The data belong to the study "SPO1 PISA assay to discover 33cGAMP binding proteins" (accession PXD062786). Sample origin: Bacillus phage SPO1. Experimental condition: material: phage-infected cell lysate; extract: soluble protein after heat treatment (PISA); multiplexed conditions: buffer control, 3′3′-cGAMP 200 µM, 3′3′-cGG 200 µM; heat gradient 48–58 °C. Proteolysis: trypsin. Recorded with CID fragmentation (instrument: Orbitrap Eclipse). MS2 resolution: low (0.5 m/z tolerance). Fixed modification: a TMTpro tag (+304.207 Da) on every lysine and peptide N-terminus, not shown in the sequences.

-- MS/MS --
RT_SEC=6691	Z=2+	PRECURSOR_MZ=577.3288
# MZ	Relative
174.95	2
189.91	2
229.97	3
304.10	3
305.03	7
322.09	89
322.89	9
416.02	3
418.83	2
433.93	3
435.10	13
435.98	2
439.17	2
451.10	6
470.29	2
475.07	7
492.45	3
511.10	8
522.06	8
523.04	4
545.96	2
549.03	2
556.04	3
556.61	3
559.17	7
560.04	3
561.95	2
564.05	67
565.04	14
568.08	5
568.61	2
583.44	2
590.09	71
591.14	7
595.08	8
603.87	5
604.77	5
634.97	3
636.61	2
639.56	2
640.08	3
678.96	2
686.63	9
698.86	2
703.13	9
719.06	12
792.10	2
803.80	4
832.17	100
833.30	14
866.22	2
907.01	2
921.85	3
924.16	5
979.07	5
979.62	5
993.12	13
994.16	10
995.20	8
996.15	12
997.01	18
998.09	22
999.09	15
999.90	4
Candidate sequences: {"GIDIEFR": "99%"}
PTMs: only the fixed ones
Elemental formula: C46[13C]7H85N11[15N]2O15
Calculated monoisotopic mass: 1152.6464 Da
Matched intensity: 59%
Bonds covered: 5 of 6
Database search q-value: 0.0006
Neutral mass: 1152.643 Da
Order not shown by the fragments: G1-I2
Assignments: {"174.95": "y1", "305.03": "y2-NH3", "322.09": "y2", "433.93": "y3-NH3", "451.10": "y3", "475.07": "b2", "564.05": "y4", "565.04": "y4 13C", "590.09": "b3", "591.14": "b3 13C", "703.13": "b4", "832.17": "b5", "833.30": "b5 13C"}